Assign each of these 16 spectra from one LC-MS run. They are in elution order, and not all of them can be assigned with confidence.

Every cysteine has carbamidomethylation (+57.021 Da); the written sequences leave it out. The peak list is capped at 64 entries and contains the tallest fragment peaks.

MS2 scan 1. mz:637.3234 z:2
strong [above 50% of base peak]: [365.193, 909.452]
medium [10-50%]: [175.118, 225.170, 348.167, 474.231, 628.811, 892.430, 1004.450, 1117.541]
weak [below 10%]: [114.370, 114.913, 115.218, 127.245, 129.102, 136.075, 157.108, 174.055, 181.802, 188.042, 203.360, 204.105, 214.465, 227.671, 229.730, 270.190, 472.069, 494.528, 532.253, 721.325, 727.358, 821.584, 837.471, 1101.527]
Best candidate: RIPAQGGNDW[Trp->Kynurenin]R (prob. 40%)
Precursor neutral mass: 1272.632 Da
What each peak is:
y1-H2O	157.108
y1	175.118
b2	270.190
y2-NH3	348.167
y2	365.193
precursor-NH3(2+)	628.811
b9-NH3	892.430
b9	909.452
y9	1004.450
y10	1117.541

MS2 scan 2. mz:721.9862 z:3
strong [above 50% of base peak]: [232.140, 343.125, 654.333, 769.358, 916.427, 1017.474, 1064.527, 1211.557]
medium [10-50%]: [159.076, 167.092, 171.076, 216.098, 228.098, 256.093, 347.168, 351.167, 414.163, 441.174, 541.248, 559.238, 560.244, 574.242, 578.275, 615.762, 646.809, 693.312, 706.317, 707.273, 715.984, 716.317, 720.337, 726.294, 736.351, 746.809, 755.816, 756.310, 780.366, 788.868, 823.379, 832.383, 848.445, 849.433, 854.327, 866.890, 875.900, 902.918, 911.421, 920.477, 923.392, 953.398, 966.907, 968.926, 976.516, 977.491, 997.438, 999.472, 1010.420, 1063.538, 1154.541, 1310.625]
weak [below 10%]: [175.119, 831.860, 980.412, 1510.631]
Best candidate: [Delta:H(2)C(2)]-SGGDASSHEVGHTFDLGHDGR (prob. 85%)
PTMs: an acetaldehyde adduct on the N-terminus
Monoisotopic mass: 2162.9366 Da
Taxon: Flavobacterium johnsoniae
Precursor neutral mass: 2162.937 Da
What each peak is:
int. AS	159.076
b2	171.076
y1	175.119
b3	228.098
y2	232.140
b4	343.125
y3	347.168
b5	414.163
int. SSHE	441.174
y5	541.248
b12(2+)	574.242
b13-H2O(2+)	615.762
y12-H2O(2+)	646.809
y6	654.333
b8-H2O	707.273
precursor-H2O(3+)	715.984
precursor-NH3(3+)	716.317
y13(2+)	720.337
b15-H2O(2+)	746.809
b15(2+)	755.816
b15(2+) 13C	756.310
y7	769.358
y14(2+)	788.868
y15-H2O(2+)	823.379
b17-H2O(2+)	831.860
y15(2+)	832.383
b9	854.327
y16-H2O(2+)	866.890
y16(2+)	875.900
y17(2+)	911.421
y8	916.427
b10	953.398
b19(2+)	966.907
y18(2+)	968.926
y19(2+)	997.438
y9-H2O	999.472
b11	1010.420
y9	1017.474
y10	1154.541
y11	1211.557
y12	1310.625
b15	1510.631

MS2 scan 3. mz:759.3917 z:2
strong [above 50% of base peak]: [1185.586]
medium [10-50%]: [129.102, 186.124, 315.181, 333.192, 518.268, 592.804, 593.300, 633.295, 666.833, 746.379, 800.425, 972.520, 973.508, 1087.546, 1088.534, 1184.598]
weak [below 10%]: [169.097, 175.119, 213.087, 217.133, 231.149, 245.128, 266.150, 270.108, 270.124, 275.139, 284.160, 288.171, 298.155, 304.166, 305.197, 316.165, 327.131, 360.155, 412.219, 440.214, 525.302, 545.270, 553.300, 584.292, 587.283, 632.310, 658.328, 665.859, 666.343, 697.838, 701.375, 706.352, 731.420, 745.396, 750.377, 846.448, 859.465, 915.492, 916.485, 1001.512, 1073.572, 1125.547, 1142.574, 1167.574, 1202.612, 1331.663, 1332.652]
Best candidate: GKFPDGGLIN[Deamidated]GATNR (prob. 99%)
PTMs: deamidation on N10
Monoisotopic mass: 1516.7634 Da
Taxon: Flavobacterium johnsoniae
Precursor neutral mass: 1516.769 Da
What each peak is:
b2-NH3	169.097
y1	175.119
b2	186.124
int. PD	213.087
int. FP-CO	217.133
int. FP	245.128
int. PDG	270.108
a3	305.197
b3-H2O	315.181
b3-NH3	316.165
int. PDGG	327.131
b3	333.192
int. FPD	360.155
int. PDGGL	440.214
y5	518.268
b5	545.270
int. PDGGLI	553.300
y12(2+)	593.300
y6	633.295
y13(2+)	666.833
y7	746.379
precursor-H2O(2+)	750.377
y8	859.465
y9	916.485
y10	973.508
y11	1088.534
y12-H2O	1167.574
y12	1185.586
y13	1332.652

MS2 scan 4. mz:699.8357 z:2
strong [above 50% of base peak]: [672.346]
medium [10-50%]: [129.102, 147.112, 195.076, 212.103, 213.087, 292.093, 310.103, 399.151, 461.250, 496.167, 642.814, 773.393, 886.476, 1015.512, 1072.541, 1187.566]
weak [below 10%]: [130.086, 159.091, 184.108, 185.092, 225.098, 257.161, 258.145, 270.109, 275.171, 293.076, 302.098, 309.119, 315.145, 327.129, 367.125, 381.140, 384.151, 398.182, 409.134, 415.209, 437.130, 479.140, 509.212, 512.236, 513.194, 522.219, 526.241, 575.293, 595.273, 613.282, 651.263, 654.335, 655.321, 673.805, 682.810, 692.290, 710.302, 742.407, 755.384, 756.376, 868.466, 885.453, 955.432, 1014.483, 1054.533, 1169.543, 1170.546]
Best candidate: NPN[Deamidated]GELTPNWQK (prob. 99%)
PTMs: deamidation on N3
Monoisotopic mass: 1397.6575 Da
Taxon: Flavobacterium johnsoniae
Precursor neutral mass: 1397.657 Da
What each peak is:
y1-H2O	129.102
y1-NH3	130.086
y1	147.112
Imm-W	159.091
a2	184.108
int. PN[Deamidated]-CO	185.092
b2-NH3	195.076
b2	212.103
int. PN[Deamidated]	213.087
y2-H2O	257.161
y2-NH3	258.145
int. PN[Deamidated]G	270.109
y2	275.171
int. N[Deamidated]GE	302.098
b3-H2O	309.119
b3-NH3	310.103
int. WQ	315.145
b3	327.129
b4-NH3	367.125
b4	384.151
int. PNW	398.182
int. PN[Deamidated]GE	399.151
y3	461.250
b5-NH3	496.167
int. PN[Deamidated]GEL	512.236
b5	513.194
int. PNWQ	526.241
y4	575.293
int. PN[Deamidated]GELT	613.282
y11(2+)	642.814
y5-NH3	655.321
y5	672.346
b7-NH3	710.302
y6-H2O	755.384
y6	773.393
y7-H2O	868.466
y7	886.476
y8	1015.512
y9-H2O	1054.533
y9	1072.541
y10-NH3	1170.546
y10	1187.566

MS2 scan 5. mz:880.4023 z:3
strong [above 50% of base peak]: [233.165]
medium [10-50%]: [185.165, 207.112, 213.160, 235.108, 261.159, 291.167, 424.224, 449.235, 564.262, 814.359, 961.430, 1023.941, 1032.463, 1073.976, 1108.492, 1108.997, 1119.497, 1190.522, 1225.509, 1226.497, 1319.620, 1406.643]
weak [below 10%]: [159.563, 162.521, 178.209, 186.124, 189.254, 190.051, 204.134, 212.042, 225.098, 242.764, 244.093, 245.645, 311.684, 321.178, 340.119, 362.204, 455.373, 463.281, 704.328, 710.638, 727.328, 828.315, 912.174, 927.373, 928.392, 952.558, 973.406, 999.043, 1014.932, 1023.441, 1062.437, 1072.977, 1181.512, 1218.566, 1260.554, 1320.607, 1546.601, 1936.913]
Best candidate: FIYAVNEN[Deamidated]GSHSTVSAFSYDSASGK (prob. 80%); or FIYAVN[Deamidated]ENGSHSTVSAFSYDSASGK (prob. 20%)
Taxon: Flavobacterium johnsoniae
Precursor neutral mass: 2638.185 Da
What each peak is (best match):
y2-H2O	186.124
y2	204.134
int. YA-CO	207.112
int. SH	225.098
a2	233.165
int. YA	235.108
int. NE	244.093
b2	261.159
y3	291.167
y4	362.204
b3	424.224
y5	449.235
y6	564.262
y7	727.328
y8	814.359
y9	961.430
y20-NH3(2+)	1014.932
y20(2+)	1023.441
y10	1032.463
y21(2+)	1072.977
y22(2+)	1108.492
y22(2+) 13C	1108.997
y11	1119.497
y23-NH3(2+)	1181.512
y12	1218.566
y13	1319.620
y14	1406.643

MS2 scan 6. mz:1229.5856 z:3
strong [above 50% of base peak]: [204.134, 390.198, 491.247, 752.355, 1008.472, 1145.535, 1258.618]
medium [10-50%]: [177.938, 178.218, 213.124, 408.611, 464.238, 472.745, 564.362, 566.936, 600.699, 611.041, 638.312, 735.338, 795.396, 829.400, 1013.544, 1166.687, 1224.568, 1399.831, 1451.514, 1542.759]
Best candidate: KTTVDYSYGNSANQIQM[Oxidation]LNGQVLHQQNFTGEGK (prob. 90%)
PTMs: oxidation on M17
Monoisotopic mass: 3685.7431 Da
Taxon: Flavobacterium johnsoniae
Precursor neutral mass: 3685.735 Da
Specificity: one end was not made by the enzyme
What each peak is:
y2	204.134
b2-NH3	213.124
y4	390.198
y5	491.247
y6	638.312
y7-NH3	735.338
y7	752.355
b7	795.396
y9	1008.472
y10	1145.535
y11	1258.618
y14	1542.759

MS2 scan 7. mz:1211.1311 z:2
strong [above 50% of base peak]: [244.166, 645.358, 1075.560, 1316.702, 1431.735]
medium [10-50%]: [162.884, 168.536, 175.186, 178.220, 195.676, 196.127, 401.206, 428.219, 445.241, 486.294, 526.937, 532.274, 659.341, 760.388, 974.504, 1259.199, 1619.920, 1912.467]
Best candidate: ELTGLYANKN[Deamidated]QITTLDLSSNPK (prob. 90%)
PTMs: deamidation on N10
Monoisotopic mass: 2420.2435 Da
Taxon: Flavobacterium johnsoniae
Precursor neutral mass: 2420.248 Da
What each peak is:
y2	244.166
b4	401.206
y4-NH3	428.219
y4	445.241
y5	532.274
y6	645.358
b6-H2O	659.341
y7	760.388
y9	974.504
y10	1075.560
y12	1316.702
y13	1431.735

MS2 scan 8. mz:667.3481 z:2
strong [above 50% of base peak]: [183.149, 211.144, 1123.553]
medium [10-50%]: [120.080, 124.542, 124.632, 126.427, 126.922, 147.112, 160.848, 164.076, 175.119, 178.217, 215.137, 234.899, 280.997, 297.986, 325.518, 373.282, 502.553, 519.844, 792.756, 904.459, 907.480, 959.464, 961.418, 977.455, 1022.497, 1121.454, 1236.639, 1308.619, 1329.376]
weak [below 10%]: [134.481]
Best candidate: PLTDEEFEILK (prob. 99%)
PTMs: none
Monoisotopic mass: 1332.6813 Da
Taxon: Flavobacterium johnsoniae
Precursor neutral mass: 1332.682 Da
What each peak is:
Imm-F	120.080
y1	147.112
a2	183.149
b2	211.144
int. LT	215.137
y3	373.282
y7	907.480
b8	961.418
y8	1022.497
y9	1123.553
y10	1236.639

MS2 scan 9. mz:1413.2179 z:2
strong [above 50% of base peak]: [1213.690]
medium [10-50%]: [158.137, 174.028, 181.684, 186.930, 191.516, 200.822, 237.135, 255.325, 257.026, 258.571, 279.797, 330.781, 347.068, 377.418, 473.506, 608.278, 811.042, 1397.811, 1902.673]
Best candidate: VHNGEASLNFDENALPSSQVNLILSR with an M+1 precursor (prob. 60%)
Precursor neutral mass: 2824.421 Da (M+1 peak)
What each peak is:
b2	237.135
b6	608.278
y11	1213.690
y13	1397.811

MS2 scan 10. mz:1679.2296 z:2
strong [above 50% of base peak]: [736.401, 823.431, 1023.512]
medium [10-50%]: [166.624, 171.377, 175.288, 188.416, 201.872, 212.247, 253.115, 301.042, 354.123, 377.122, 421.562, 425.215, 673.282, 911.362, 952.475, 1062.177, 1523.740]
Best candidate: DTN[Deamidated]GNGIGDVCEGLDQGEGNETVAESPLTSYR with an M+2 precursor (prob. 30%); or DTNGN[Deamidated]GIGDVCEGLDQGEGNETVAESPLTSYR with an M+2 precursor (prob. 30%)
Precursor neutral mass: 3356.445 Da (M+2 peak)
What each peak is (best match):
y3	425.215
b7	673.282
y6	736.401
y7	823.431
y8	952.475
y9	1023.512
y14	1523.740

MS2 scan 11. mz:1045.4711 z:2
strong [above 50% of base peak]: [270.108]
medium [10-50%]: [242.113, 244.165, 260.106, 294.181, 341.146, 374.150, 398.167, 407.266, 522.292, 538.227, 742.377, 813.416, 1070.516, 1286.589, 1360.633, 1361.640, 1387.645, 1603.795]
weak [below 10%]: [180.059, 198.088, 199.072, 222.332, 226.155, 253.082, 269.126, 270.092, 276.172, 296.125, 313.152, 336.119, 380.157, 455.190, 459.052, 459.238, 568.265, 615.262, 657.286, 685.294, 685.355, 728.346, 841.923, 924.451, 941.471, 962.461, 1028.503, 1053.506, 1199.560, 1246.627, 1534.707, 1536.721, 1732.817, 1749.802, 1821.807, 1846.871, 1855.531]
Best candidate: [Delta:H(2)C(2)]-NEAGGTFTSEEQAGYDLFK (prob. 85%)
PTMs: an acetaldehyde adduct on the N-terminus
Monoisotopic mass: 2088.9276 Da
Taxon: Flavobacterium johnsoniae
Precursor neutral mass: 2088.928 Da
What each peak is:
a2	242.113
b2-NH3	253.082
b2	270.108
y2-H2O	276.172
y2	294.181
a3	313.152
int. GYD	336.119
b3	341.146
b4-H2O	380.157
b4	398.167
y3	407.266
b5	455.190
y4	522.292
b6-H2O	538.227
b7-H2O	685.294
y5	685.355
y6	742.377
y7	813.416
y8-NH3	924.451
y8	941.471
y9	1070.516
y10	1199.560
y11	1286.589
y12	1387.645
y13	1534.707
y16	1749.802

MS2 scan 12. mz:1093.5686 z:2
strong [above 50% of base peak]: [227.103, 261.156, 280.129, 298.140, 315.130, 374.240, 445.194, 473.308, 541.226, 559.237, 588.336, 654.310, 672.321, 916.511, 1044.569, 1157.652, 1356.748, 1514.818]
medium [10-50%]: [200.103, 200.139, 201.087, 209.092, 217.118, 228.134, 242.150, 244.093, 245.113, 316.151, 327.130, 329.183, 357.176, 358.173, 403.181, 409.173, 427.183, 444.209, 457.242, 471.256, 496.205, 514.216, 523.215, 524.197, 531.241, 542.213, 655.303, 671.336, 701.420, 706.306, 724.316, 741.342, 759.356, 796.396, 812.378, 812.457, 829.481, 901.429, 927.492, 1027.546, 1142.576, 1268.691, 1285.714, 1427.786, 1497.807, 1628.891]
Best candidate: [Acetyl]-TTAENISAAQIQSQIDVLNK (prob. 55%)
Precursor neutral mass: 2185.123 Da
What each peak is:
int. AQ	200.103
int. NI-CO	200.139
int. AE	201.087
a2	217.118
b2-H2O	227.103
int. NI	228.134
int. QI	242.150
int. EN	244.093
b2	245.113
y2	261.156
b3-H2O	298.140
int. AEN	315.130
b3	316.151
int. IQS	329.183
int. ENI	357.176
int. SAAQ	358.173
y3	374.240
b4-H2O	427.183
int. ENIS	444.209
b4	445.194
int. QIQS	457.242
y4	473.308
a5	531.241
b5-H2O	541.226
b5-NH3	542.213
b5	559.237
y5	588.336
b6-H2O	654.310
b6	672.321
y6	701.420
b7-H2O	741.342
b7	759.356
b8-H2O	812.378
y7-NH3	812.457
y7	829.481
b9	901.429
y8	916.511
y17-NH3(2+)	927.492
y9-NH3	1027.546
y9	1044.569
b11	1142.576
y10	1157.652
y11-NH3	1268.691
y11	1285.714
y12	1356.748
y13	1427.786
y14	1514.818

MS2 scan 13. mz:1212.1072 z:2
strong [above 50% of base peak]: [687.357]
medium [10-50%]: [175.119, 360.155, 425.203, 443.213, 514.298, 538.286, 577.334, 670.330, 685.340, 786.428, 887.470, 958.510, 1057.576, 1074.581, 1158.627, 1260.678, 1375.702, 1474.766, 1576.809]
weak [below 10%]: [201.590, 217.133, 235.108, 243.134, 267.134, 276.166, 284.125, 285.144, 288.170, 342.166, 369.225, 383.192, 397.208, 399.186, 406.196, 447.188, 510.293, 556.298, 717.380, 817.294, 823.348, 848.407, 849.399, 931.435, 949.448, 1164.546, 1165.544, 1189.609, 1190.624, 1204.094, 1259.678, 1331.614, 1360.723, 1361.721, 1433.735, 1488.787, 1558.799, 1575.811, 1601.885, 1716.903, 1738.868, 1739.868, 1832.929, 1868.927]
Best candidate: [Acetyl]-IEGTIEYTNTTTVATVPQWTR (prob. 90%)
PTMs: acetylation on the N-terminus
Monoisotopic mass: 2422.2016 Da
Taxon: Flavobacterium johnsoniae
Precursor neutral mass: 2422.200 Da
What each peak is:
y1	175.119
int. IE	243.134
b2-H2O	267.134
y2	276.166
b2	285.144
b3	342.166
int. IEY	406.196
b4-H2O	425.203
b4	443.213
b5-H2O	538.286
b5	556.298
y5-NH3	670.330
b6	685.340
y5	687.357
y6	786.428
b7	848.407
y7	887.470
b8-H2O	931.435
b8	949.448
y8	958.510
y9	1057.576
y10	1158.627
b10	1164.546
b10 13C	1165.544
y11	1259.678
y11 13C	1260.678
y12	1360.723
y12 13C	1361.721
y13	1474.766
y14	1575.811
y14 13C	1576.809
y15	1738.868
y15 13C	1739.868

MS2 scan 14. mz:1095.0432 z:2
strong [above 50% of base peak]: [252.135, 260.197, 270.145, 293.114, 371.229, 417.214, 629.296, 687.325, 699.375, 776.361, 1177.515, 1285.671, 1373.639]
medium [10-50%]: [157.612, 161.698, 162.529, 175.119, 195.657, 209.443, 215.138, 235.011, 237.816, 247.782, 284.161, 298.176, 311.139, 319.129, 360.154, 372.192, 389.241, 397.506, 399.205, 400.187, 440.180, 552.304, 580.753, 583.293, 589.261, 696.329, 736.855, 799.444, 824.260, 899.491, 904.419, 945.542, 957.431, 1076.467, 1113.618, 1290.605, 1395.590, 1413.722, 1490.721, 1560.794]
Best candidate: [Delta:H(2)C(2)]-KDFPDFGAGDTITVFYEIK (prob. 90%)
PTMs: an acetaldehyde adduct on the N-terminus
Monoisotopic mass: 2188.0728 Da
Taxon: Flavobacterium johnsoniae
Precursor neutral mass: 2188.072 Da
What each peak is:
int. TI	215.138
b2-H2O	252.135
y2	260.197
b2	270.145
int. YE	293.114
int. FY	311.139
int. DFP	360.154
y3-H2O	371.229
y3	389.241
b3-H2O	399.205
b3-NH3	400.187
b3	417.214
int. FYE	440.180
y4	552.304
b11-NH3(2+)	580.753
b11(2+)	589.261
b5	629.296
b13-H2O(2+)	687.325
b13(2+)	696.329
y5	699.375
b14-H2O(2+)	736.855
b6	776.361
y7	899.491
b8	904.419
b10	1076.467
y9	1113.618
b11	1177.515
y11	1285.671
b12	1290.605
b13-H2O	1373.639
y13	1413.722
b14	1490.721
y14	1560.794

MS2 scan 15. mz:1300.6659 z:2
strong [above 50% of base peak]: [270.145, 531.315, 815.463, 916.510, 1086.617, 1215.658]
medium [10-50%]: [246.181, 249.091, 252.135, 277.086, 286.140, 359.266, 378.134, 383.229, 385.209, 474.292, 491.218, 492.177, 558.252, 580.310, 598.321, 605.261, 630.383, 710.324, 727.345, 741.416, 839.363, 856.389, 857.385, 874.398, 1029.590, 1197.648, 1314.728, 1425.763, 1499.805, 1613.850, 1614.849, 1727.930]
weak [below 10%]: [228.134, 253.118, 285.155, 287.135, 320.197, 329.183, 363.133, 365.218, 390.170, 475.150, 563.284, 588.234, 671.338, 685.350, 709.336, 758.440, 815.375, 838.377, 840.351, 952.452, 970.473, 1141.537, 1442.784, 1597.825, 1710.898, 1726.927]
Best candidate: [Acetyl]-LNLNTM[Oxidation]ELNGQVEGITGQVGDIVK (prob. 70%)
Precursor neutral mass: 2599.317 Da
What each peak is:
int. NL	228.134
y2	246.181
int. TM[Oxidation]	249.091
b2-H2O	252.135
b2-NH3	253.118
b2	270.145
int. M[Oxidation]E	277.086
int. LNG	285.155
int. VEG	286.140
int. TGQ	287.135
int. LNT	329.183
y3	359.266
int. NTM[Oxidation]	363.133
b3-H2O	365.218
int. TM[Oxidation]E	378.134
b3	383.229
int. VGDI	385.209
int. M[Oxidation]EL	390.170
y4	474.292
int. TM[Oxidation]EL	491.218
int. NTM[Oxidation]E	492.177
y5	531.315
b5-H2O	580.310
b5	598.321
y6	630.383
b6-H2O	727.345
y7-NH3	741.416
y7	758.440
y8	815.463
b7-H2O	856.389
b7	874.398
y9	916.510
y10	1029.590
y11	1086.617
y12-H2O	1197.648
y12	1215.658
y13	1314.728
y14-NH3	1425.763
y14	1442.784
y15	1499.805
y16	1613.850
y16 13C	1614.849
y17	1726.927

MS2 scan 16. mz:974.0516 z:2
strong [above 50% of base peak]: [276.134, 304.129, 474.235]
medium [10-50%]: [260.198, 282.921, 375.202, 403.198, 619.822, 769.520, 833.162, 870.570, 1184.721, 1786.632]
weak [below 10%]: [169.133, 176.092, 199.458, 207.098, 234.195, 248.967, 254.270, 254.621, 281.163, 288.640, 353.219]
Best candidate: [Delta:H(2)C(2)]-NYVAFAAGSGITPVLSILK (prob. 40%)
Precursor neutral mass: 1946.089 Da
What each peak is:
y2	260.198
a2	276.134
b2	304.129
a3	375.202
b3	403.198
b4	474.235
y7	769.520
y8	870.570
y12	1184.721

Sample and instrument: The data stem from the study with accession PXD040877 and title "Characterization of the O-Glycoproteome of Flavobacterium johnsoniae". organism=Flavobacterium johnsoniae UW101. Recorded for this sample: strain: UW101; extract: SDS-PAGE gel bands, trypsin digest. The proteins were cleaved with trypsin. Instrument used: Orbitrap Fusion Lumos.